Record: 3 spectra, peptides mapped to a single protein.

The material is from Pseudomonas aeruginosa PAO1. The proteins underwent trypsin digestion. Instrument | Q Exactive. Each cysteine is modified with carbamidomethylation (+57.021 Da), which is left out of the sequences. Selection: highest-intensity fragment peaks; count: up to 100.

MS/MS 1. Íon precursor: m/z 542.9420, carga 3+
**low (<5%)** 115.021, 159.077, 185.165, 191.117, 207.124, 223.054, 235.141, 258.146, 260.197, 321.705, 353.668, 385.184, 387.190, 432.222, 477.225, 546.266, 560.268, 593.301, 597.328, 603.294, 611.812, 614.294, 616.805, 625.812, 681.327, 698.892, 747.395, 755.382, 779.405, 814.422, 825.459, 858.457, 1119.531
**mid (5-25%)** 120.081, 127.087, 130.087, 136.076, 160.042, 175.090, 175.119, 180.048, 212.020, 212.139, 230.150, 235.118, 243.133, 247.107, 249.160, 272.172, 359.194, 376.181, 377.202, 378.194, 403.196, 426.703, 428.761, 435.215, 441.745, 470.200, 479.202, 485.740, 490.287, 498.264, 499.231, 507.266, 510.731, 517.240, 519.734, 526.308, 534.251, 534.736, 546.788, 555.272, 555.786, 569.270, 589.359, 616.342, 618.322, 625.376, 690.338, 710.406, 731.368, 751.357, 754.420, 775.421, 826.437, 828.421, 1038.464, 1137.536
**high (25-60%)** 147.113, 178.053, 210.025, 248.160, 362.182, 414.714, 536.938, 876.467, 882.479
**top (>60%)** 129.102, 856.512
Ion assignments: 147.11 [y1 +K] | 248.16 [y2 +T] | 377.20 [y3 +E] | 490.29 [y4 +I] | 589.36 [y5 +V] | 775.42 [y7 +GE] | 876.47 [y8 +T] | 507.27 [y9²⁺ +H] | 403.20 [b3 +[-17.0265]-QYK] | 517.24 [b4 +N] | 614.29 [b5 +P] | 751.36 [b6 +H] | 376.18 [b6²⁺] | 426.70 [b7²⁺ +T] | 1038.46 [b9 +GE] | 519.73 [b9²⁺] | 1137.54 [b10 +V] | 569.27 [b10²⁺] | 625.81 [b11²⁺ +I] | 690.34 [b12²⁺ +E] | 129.10 [y1-H2O] | 130.09 [y1-NH3] | 230.15 [y2-H2O] | 359.19 [y3-H2O] | 858.46 [y8-H2O] | 498.26 [y9-H2O²⁺] | 546.79 [y10-H2O²⁺] | 385.18 [b3-H2O] | 499.23 [b4-H2O] | 510.73 [b9-H2O²⁺] | 1119.53 [b10-H2O] | 560.27 [b10-H2O²⁺] | 616.81 [b11-H2O²⁺] | 681.33 [b12-H2O²⁺] | 247.11 [a2] | 536.94 [parent-H2O³⁺] | 387.19 [internal TGEV] | 136.08 [imm. Y]
Interpretation: [-17.0265]-QYKNPHTGEVIETK - 99%

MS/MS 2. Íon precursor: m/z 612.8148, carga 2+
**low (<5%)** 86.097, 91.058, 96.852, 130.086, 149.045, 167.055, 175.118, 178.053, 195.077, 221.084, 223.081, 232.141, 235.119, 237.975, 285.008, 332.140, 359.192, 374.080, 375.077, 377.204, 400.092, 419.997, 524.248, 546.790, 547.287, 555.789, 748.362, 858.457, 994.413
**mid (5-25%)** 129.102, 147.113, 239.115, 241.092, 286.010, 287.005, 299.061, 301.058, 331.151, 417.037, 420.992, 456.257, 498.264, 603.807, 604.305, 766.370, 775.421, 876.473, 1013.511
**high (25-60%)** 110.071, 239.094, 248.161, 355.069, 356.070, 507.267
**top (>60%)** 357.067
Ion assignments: 147.11 [y1 +K] | 248.16 [y2 +T] | 377.20 [y3 +E] | 775.42 [y7] | 876.47 [y8 +T] | 507.27 [y9²⁺ +H] | 555.79 [y10²⁺ +P] | 129.10 [y1-H2O] | 130.09 [y1-NH3] | 359.19 [y3-H2O] | 858.46 [y8-H2O] | 498.26 [y9-H2O²⁺] | 546.79 [y10-H2O²⁺] | 195.08 [b2-NH3] | 331.15 [b3-H2O] | 332.14 [b3-NH3] | 603.81 [parent-H2O²⁺] | 604.31 [parent-NH3²⁺] | 86.10 [imm. L/I] | 110.07 [imm. H] | 547.29 [y10-H2O²⁺ isotope]
Interpretation: NPHTGEVIETK - 99%

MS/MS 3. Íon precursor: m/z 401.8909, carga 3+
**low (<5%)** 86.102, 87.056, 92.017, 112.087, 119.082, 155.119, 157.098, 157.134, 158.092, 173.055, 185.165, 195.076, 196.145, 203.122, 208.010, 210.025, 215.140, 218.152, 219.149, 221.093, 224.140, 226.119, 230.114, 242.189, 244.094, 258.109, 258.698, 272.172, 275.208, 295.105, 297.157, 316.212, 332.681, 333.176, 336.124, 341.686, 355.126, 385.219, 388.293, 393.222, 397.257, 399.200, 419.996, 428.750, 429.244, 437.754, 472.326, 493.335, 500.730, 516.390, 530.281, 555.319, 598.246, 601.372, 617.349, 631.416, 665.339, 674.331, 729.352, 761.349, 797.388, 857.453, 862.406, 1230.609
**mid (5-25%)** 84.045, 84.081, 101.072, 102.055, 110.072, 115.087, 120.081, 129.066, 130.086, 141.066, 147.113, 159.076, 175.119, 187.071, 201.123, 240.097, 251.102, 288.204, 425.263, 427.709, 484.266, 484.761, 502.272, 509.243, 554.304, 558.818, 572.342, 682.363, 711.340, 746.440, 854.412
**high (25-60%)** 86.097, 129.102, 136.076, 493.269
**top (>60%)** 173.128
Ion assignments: 147.11 [y1 +K] | 275.21 [y2 +K] | 388.29 [y3 +L] | 516.39 [y4 +K] | 258.70 [y4²⁺] | 631.42 [y5 +D] | 316.21 [y5²⁺] | 746.44 [y6 +D] | 437.75 [y7²⁺ +Q] | 502.27 [y8²⁺ +E] | 558.82 [y9²⁺ +L] | 201.12 [b2 +SL] | 129.10 [y1-H2O] | 130.09 [y1-NH3] | 428.75 [y7-H2O²⁺] | 429.24 [y7-NH3²⁺] | 493.27 [y8-H2O²⁺] | 173.13 [a2] | 84.05 [imm. E-H2O] | 84.08 [imm. K-NH3] | 86.10 [imm. L/I] | 101.07 [imm. Q] | 102.06 [imm. E]
Interpretation: SLEQDDKLKK - 99%

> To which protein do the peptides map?
MvaT (mvaT, Q9HW86).

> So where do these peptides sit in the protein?
SLEQDDKLKK (23-32), QYKNPHTGEVIETK (84-97), NPHTGEVIETK (87-97).

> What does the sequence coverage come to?
Sequence coverage: 24/124 residues, 19%.